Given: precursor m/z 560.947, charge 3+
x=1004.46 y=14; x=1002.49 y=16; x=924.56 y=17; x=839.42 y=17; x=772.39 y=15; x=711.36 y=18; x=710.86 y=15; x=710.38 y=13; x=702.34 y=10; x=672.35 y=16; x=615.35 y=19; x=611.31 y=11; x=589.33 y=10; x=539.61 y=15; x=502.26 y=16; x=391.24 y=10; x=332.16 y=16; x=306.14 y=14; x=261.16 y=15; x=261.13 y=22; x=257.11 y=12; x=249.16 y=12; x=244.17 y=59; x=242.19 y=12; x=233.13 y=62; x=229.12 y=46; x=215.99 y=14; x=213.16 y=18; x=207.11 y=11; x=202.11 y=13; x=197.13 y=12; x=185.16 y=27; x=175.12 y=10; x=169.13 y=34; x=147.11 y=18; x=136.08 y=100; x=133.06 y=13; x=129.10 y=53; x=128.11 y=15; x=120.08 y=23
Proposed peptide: M(ox)LAAYLYEVSQLKN with a sodium ion in place of a proton (+21.982 Da) (unlocalised)
How sure: fairly confident
Close rivals: nothing close
Protein's organism: Mus musculus
Ion assignments:
| m/z | ion |
|---|---|
| 133.06 | y1 |
| 136.08 | imm. Y |
| 197.13 | b2-CH4SO |
| 233.13 | a2 |
| 261.13 | b2 |
| 261.16 | y2 |
| 306.14 | AAY internal |
| 332.16 | b3 |
| 502.26 | b5-CH4SO |
| 539.61 | prec-CH4SO+++ |
| 589.33 | y5 |
| 615.35 | b6-CH4SO |
| 702.34 | y12-NH3++ |
| 710.86 | y12++ |
| 711.36 | y12++ iso1 |
| 839.42 | y7 |
| 1002.49 | y8 |

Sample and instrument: The sample was obtained from Mus musculus. The sample: strain: C57BL/6; material: jejunum enterocytes. Enzyme used for proteolysis: trypsin. Note that fragmentation was by HCD.